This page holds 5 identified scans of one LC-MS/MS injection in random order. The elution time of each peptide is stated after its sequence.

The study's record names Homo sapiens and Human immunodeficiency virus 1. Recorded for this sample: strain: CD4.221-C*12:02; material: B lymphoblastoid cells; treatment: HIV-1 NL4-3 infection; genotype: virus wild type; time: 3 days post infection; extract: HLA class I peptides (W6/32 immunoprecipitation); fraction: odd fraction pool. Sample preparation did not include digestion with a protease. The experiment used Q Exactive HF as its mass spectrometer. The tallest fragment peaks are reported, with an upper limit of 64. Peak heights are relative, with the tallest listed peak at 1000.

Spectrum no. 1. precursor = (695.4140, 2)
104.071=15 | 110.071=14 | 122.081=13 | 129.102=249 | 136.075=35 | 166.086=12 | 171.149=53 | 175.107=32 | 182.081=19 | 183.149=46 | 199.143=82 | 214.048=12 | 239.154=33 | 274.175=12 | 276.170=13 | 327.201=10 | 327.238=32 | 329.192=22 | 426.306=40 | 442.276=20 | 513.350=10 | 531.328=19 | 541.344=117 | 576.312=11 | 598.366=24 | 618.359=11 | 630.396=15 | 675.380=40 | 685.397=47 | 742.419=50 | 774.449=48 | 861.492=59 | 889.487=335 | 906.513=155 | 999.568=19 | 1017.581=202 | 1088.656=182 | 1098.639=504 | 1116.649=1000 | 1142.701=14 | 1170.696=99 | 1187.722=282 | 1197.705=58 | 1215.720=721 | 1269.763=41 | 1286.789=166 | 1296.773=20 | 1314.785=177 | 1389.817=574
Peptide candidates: {"ATRLVGSGFKVVVG": "99%"}
Peak assignments: internal-VV-CO 171.149, y2 175.107, internal-VV 199.143, y3 274.175, internal-FK 276.170, internal-KVV 327.238, b3 329.192, internal-KVVV 426.306, b4 442.276, a5 513.350, b5 541.344, b6 598.366, b7 685.397, b8 742.419, y8-H2O 774.449, a9 861.492, b9 889.487, b10-H2O 999.568, b10 1017.581, a11 1088.656, b11-H2O 1098.639, b11 1116.649, a12 1187.722, b12-H2O 1197.705, b12 1215.720, a13 1286.789, b13-H2O 1296.773, b13 1314.785, parent 1389.817
Retention time: 52.0 min

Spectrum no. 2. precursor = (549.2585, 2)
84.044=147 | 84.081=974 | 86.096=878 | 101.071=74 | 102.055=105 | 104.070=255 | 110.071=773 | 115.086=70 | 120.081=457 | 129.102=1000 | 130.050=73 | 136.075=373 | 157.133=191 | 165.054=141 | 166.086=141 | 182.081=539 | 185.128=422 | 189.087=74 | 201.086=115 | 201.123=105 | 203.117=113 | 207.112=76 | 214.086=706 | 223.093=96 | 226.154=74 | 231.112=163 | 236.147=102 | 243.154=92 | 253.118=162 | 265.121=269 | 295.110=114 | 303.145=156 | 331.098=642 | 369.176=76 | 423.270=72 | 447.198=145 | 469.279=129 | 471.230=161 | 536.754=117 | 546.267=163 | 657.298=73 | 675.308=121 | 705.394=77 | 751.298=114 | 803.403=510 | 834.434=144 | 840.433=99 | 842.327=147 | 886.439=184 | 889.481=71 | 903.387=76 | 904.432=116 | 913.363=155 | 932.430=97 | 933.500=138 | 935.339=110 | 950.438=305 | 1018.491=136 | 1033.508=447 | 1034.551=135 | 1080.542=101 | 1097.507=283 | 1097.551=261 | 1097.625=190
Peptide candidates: {"FM[Oxidation]KEVGSHF": "99%"}
Peak assignments: imm(E-H2O) 84.044, imm(K-NH3) 84.081, imm(E) 102.055, imm(H) 110.071, imm(F) 120.081, y1 166.086, b2-CH4SO 231.112, b2 295.110, y2 303.145, y4 447.198, y5 546.267, y6-H2O 657.298, y6 675.308, y7 803.403, y8-CH4SO 886.439, a8 904.432, b8 932.430, y8 950.438, parent 1097.507
Retention time: 35.8 min

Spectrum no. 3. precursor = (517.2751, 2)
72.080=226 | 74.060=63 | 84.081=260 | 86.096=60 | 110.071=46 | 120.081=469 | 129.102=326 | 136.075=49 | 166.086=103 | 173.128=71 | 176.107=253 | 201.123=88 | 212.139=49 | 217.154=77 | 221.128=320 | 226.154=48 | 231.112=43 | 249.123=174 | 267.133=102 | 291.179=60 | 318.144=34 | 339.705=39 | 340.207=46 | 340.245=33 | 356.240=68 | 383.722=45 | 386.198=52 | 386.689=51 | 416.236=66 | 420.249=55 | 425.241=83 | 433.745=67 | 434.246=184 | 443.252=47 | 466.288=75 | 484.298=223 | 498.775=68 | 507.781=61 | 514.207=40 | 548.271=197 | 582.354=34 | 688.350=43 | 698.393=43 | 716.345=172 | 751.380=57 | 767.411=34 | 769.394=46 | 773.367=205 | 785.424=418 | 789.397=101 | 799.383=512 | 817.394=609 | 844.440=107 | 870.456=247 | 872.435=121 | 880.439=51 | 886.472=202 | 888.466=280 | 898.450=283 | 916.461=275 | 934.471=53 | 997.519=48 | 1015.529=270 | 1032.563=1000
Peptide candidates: {"FTSSRHTVV": "99%"}
Peak assignments: imm(V) 72.080, imm(T) 74.060, imm(H) 110.071, imm(F) 120.081, internal-TV-CO 173.128, internal-TV 201.123, y2 217.154, a2 221.128, b2-H2O 231.112, b2 249.123, b3-H2O 318.144, a6 688.350, y6 698.393, b6 716.345, y7-H2O 767.411, y7 785.424, a7 789.397, b7-H2O 799.383, b7 817.394, y8 886.472, a8 888.466, b8-H2O 898.450, b8 916.461
Retention time: 30.4 min

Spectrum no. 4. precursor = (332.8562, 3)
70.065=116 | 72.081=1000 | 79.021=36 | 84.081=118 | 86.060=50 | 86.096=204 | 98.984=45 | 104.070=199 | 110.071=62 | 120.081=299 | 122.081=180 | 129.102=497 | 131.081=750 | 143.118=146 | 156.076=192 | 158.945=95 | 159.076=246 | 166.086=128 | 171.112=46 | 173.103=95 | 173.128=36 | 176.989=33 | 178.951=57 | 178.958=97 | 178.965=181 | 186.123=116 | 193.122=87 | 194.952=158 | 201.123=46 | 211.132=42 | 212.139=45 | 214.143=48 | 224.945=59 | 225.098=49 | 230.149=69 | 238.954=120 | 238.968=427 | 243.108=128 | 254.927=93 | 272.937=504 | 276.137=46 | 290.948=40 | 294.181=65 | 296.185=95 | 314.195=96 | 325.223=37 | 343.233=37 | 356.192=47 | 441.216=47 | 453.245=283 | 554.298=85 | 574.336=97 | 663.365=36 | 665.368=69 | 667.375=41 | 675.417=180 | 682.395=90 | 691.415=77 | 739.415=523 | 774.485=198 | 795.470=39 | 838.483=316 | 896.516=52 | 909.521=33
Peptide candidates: {"SAVGKIM[Oxidation]KF": "99%"}
Peak assignments: imm(V) 72.081, imm(K-NH3) 84.081, imm(L/I) 86.096, imm(F) 120.081, a2 131.081, internal-AV-CO 143.118, b2 159.076, y1 166.086, internal-AV 171.112, internal-GK 186.123, a3 230.149, internal-M[Oxidation]K 276.137, y2 294.181, y3 441.216, y4 554.298, y5-NH3 665.368, y6-CH4SO 675.417, y5 682.395, y6 739.415, y7-CH4SO 774.485, y7 838.483, y8 909.521
Probable co-eluting peptide: VTKLTPLSH, charge 3, m/z 332.53; its peaks: y1 156.076, b2 201.123, y2 243.108, y3 356.192, y4 453.245, y6 667.375, y7 795.470, y8 896.516
Retention time: 36.6 min

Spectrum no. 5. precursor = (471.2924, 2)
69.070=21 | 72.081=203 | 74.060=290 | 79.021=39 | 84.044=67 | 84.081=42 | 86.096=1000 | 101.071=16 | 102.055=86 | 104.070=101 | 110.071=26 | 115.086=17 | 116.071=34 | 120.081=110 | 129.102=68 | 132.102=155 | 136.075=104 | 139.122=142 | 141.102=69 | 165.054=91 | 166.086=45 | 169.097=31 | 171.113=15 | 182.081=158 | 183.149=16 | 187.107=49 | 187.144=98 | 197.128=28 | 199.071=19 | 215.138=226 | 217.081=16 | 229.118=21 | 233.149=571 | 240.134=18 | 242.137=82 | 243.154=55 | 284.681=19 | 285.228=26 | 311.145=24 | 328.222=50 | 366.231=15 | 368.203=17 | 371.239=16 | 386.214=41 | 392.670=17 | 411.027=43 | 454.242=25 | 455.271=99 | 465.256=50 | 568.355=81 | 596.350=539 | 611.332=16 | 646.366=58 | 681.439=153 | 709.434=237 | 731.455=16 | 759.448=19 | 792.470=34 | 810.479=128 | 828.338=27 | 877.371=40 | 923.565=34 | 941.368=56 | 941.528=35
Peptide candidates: {"RAASPIITL": "99%"}
Peak assignments: imm(T) 74.060, imm(L/I) 86.096, y1 132.102, y2-H2O 215.138, y2 233.149, b5++ 242.137, y3-H2O 328.222, b4-H2O 368.203, b4 386.214, b5-H2O 465.256, a6 568.355, b6 596.350, a7 681.439, b7 709.434, b8-H2O 792.470, b8 810.479
Retention time: 56.4 min